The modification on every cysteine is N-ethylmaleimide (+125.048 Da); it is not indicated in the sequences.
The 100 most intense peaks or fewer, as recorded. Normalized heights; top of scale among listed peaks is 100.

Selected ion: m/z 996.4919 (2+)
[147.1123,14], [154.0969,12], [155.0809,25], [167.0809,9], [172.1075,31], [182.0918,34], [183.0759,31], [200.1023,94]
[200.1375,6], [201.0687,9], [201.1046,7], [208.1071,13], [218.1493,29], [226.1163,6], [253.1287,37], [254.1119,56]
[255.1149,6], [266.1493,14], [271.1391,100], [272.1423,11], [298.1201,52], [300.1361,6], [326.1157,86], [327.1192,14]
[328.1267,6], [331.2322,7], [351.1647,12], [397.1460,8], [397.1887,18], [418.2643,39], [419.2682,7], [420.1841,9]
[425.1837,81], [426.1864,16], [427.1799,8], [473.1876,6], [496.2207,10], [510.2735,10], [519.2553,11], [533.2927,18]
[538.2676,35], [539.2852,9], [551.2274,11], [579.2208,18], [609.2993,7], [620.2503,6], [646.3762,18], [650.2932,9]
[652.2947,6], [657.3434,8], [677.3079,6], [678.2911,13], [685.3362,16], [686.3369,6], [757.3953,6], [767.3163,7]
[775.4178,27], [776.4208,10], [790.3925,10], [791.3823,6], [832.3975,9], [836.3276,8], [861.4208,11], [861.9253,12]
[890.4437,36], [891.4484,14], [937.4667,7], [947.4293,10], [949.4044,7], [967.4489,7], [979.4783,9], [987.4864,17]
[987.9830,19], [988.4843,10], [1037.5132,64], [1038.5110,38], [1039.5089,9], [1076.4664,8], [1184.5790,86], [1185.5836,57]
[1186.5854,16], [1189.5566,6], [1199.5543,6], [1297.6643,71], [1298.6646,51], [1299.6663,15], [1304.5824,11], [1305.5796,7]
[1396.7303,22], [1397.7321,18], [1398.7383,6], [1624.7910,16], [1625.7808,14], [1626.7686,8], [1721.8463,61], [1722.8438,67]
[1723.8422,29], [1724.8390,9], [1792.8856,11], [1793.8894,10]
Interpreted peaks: 147.1123 = y1 | 218.1493 = y2 | 331.2322 = y3 | 418.2643 = y4 | 533.2927 = y5 | 646.3762 = y6 | 775.4178 = y7 | 890.4437 = y8 | 1037.5132 = y9 | 519.2553 = y9(2+) | 1184.5790 = y10 | 1297.6643 = y11 | 1396.7303 = y12 | 1624.7910 = y13 | 1721.8463 = y14 | 861.4208 = y14(2+) | 1792.8856 = y15 | 200.1023 = b2 | 271.1391 = b3 | 200.1375 = y2-H2O | 182.0918 = b2-H2O | 183.0759 = b2-NH3 | 253.1287 = b3-H2O | 254.1119 = b3-NH3 | 351.1647 = b4-NH3 | 579.2208 = b5-NH3 | 677.3079 = b6-H2O | 678.2911 = b6-NH3 | 790.3925 = b7-H2O | 1199.5543 = b10-H2O | 172.1075 = a2 | 987.4864 = prec-H2O(2+) | 298.1201 = internal PC-CO | 326.1157 = internal PC | 425.1837 = internal PCV | 473.1876 = internal DELD | 496.2207 = internal APCV | 538.2676 = internal PCVL | 685.3362 = internal PCVLF | 832.3975 = internal PCVLFF | 201.1046 = b2 13C | 255.1149 = b3-NH3 13C | 272.1423 = b3 13C | 327.1192 = internal PC 13C | 419.2682 = y4 13C | 426.1864 = internal PCV 13C | 686.3369 = internal PCVLF 13C | 776.4208 = y7 13C | 861.9253 = y14(2+) 13C | 891.4484 = y8 13C | 987.9830 = prec-H2O(2+) 13C | 988.4843 = prec-H2O(2+) 13C2 | 1038.5110 = y9 13C | 1039.5089 = y9 13C2 | 1185.5836 = y10 13C | 1186.5854 = y10 13C2 | 1298.6646 = y11 13C | 1299.6663 = y11 13C2 | 1397.7321 = y12 13C | 1398.7383 = y12 13C2 | 1625.7808 = y13 13C | 1722.8438 = y14 13C | 1723.8422 = y14 13C2 | 1724.8390 = y14 13C3 | 1793.8894 = y15 13C
Rank 1: QAAPCVLFFDELDSIAK
Probability: 0.99
Modified residues: only the fixed ones; Theoretical neutral mass: 1990.9710 Da; Mass error: -0.9 ppm; Explained intensity: 85%; Protein: Transitional endoplasmic reticulum ATPase (Vcp, P46462); Position in protein: 568-584; Protein's organism: Rattus norvegicus; Measured neutral mass: 1990.969 Da; Residues the ladder does not order: Q1-A2

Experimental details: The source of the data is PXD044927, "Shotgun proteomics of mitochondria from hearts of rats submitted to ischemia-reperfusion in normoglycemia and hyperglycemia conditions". The biological material was derived from Rattus norvegicus. The digesting enzyme was trypsin. The experiment used Q Exactive HF as its mass spectrometer.